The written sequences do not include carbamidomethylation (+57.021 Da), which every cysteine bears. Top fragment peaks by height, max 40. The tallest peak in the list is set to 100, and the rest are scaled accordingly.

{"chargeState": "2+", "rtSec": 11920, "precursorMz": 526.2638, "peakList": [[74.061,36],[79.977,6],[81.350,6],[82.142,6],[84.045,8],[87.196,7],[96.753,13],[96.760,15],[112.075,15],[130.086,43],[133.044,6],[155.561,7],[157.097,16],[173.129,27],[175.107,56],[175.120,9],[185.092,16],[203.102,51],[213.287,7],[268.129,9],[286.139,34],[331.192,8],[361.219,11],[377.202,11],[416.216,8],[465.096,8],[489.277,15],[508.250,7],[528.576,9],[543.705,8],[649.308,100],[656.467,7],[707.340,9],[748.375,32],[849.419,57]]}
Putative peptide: TTTVCQSVR (99%)
Molecular formula: C41H74N14O16S; Calculated monoisotopic mass: 1050.5128 Da; Matched intensity: 63%; Neutral mass: 1050.513 Da
Interpreted peaks: 175.120 = y1, 361.219 = y3, 489.277 = y4, 649.308 = y5, 748.375 = y6, 849.419 = y7, 203.102 = b2, 185.092 = b2-H2O, 286.139 = b3-H2O, 74.061 = a1, 175.107 = a2, 84.045 = imm Q-NH3, 133.044 = imm C(cam)

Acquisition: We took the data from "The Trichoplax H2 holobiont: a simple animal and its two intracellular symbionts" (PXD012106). This one is from Trichoplax sp. H2. Sample details: material: whole animals. The proteins had been digested by trypsin. Acquisition details: instrument Q Exactive, fragmentation HCD.